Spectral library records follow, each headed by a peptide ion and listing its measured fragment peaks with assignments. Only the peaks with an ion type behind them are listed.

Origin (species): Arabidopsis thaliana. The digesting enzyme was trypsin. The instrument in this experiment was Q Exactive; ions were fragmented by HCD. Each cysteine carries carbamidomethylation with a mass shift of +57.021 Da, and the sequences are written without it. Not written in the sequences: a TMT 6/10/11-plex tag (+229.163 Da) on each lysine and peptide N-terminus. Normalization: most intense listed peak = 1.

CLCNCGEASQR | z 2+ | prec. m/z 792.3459
-----
175.119 0.58 <y1>
230.168 1.00 <whole tag>
362.204 0.19 <a1>
390.201 0.56 <b1>
461.245 0.33 <y4>
663.308 0.28 <b3>
777.354 0.23 <b4>
994.394 0.22 <b6>
1123.454 0.30 <b7>
1194.496 0.44 <b8>
1409.584 0.25 <b10>
1410.568 0.17 <b10 iso1>
-----
Assignment confidence: 99%

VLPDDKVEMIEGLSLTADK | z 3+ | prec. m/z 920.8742
-----
211.149 0.05 <internal LP>
230.174 1.00 <whole tag>
301.249 0.30 <a1>
329.245 0.55 <b1>
376.282 0.76 <y1>
442.328 0.40 <b2>
491.316 0.12 <y2>
562.350 0.21 <y3>
563.863 0.07 <b6(2+)>
654.414 0.16 <b4>
663.403 0.33 <y4>
664.416 0.12 <y4 iso1>
677.914 0.33 <b8(2+)>
743.436 0.35 <b9(2+)>
769.448 0.22 <b5>
776.479 0.13 <y5>
799.985 0.11 <b10(2+)>
800.484 0.16 <b10(2+) iso1>
863.520 0.25 <y6>
864.518 0.25 <b11(2+)>
893.007 0.17 <b12(2+)>
914.869 0.11 <prec-H2O(3+)>
949.561 0.15 <b13(2+)>
976.606 0.07 <y7>
984.565 0.08 <b14-NH3(2+)>
993.069 0.11 <b14(2+)>
993.584 0.10 <b14(2+) iso1>
996.591 0.18 <y14(2+)>
1033.633 0.24 <y8>
1034.654 0.09 <y8 iso1>
1054.100 0.11 <y15(2+)>
1054.612 0.18 <y15(2+) iso1>
1160.162 0.20 <y17(2+)>
1162.664 0.21 <y9>
1216.694 0.11 <y18(2+)>
1217.176 0.10 <y18(2+) iso1>
1275.758 0.10 <y10>
-----
Assignment confidence: 99%

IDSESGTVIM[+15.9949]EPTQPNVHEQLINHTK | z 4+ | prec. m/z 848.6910
-----
110.071 0.20 <immonium H>
199.107 0.11 <internal PT>
212.102 0.16 <internal PN>
230.169 0.38 <whole tag>
249.089 0.10 <internal M[+15.9949]E-CO>
261.125 0.16 <internal IM[+15.9949]>
277.083 0.23 <internal M[+15.9949]E>
309.155 0.30 <internal PTQ-H2O>
311.172 0.11 <internal PNV>
327.165 0.21 <internal PTQ>
376.274 0.46 <y1>
390.168 0.14 <internal IM[+15.9949]E>
458.279 0.21 <b2>
477.321 0.44 <y2>
606.350 0.10 <y8(2+)>
614.383 0.29 <y3>
674.353 0.33 <b4>
674.875 0.25 <y9(2+)>
675.370 0.28 <y9(2+) iso1>
710.409 0.21 <y4-H2O>
711.394 0.18 <y4-NH3>
728.422 0.51 <y4>
761.381 0.21 <b5>
818.406 0.43 <b6>
821.449 0.25 <y12-NH3(2+)>
829.959 0.98 <y12(2+)>
841.512 0.22 <y5>
885.474 0.23 <y13-NH3(2+)>
891.458 0.18 <a7>
901.442 0.73 <b7-H2O>
919.453 1.00 <b7>
954.596 0.18 <y6>
984.533 0.20 <y15-NH3(2+)>
990.525 0.18 <a8>
993.035 0.44 <y15(2+)>
1000.515 0.44 <b8-H2O>
1018.520 0.95 <b8>
1048.561 0.11 <y16-H2O(2+)>
1082.647 0.14 <y7>
1131.601 0.43 <b9>
1211.690 0.22 <y8>
1348.746 0.27 <y9>
-----
Assignment confidence: 99%